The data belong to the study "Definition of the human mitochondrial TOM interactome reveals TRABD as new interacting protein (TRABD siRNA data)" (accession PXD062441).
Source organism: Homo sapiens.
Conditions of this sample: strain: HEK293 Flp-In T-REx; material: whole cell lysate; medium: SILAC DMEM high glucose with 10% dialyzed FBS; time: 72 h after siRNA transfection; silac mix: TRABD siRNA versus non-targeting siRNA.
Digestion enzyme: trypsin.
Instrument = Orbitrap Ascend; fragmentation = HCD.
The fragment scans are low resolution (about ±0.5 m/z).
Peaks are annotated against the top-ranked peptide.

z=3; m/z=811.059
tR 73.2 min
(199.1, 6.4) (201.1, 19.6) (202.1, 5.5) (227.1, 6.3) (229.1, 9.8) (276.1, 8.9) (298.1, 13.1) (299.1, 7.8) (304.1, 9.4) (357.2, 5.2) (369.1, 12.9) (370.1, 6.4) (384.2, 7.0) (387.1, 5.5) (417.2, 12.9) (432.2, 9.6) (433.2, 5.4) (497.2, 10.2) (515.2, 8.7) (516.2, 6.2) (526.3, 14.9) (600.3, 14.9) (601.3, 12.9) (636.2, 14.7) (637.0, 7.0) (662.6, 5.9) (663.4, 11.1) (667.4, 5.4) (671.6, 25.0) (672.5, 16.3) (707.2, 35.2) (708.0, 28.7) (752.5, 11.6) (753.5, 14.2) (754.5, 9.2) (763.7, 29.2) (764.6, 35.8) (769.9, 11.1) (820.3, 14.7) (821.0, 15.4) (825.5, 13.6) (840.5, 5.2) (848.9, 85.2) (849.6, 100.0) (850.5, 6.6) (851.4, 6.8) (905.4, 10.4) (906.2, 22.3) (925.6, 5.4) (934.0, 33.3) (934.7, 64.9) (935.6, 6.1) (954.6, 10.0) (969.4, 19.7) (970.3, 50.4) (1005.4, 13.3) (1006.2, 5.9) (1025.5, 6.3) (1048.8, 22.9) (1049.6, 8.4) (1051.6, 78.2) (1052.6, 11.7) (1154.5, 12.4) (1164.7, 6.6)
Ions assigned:
| m/z | ion |
|---|---|
| 1051.6 | y(8) |
| 526.3 | y(8)^2 |
| 825.5 | y(6) |
| 417.2 | b(3) |
| 1154.5 | b(9) |
| 1052.6 | y(8) M+1 |
| 752.5 | y(12)-H2O^2 |
| 663.4 | b(5) |
| 954.6 | y(7) |
| 304.1 | b(2) |
| 276.1 | a(2) |
| 1164.7 | y(9) |
| 1025.5 | b(8) |
| 662.6 | y(5) |
Rank 1: (cam)-VFIMDSC(cam)DELIPEYLNFIR
How sure: fair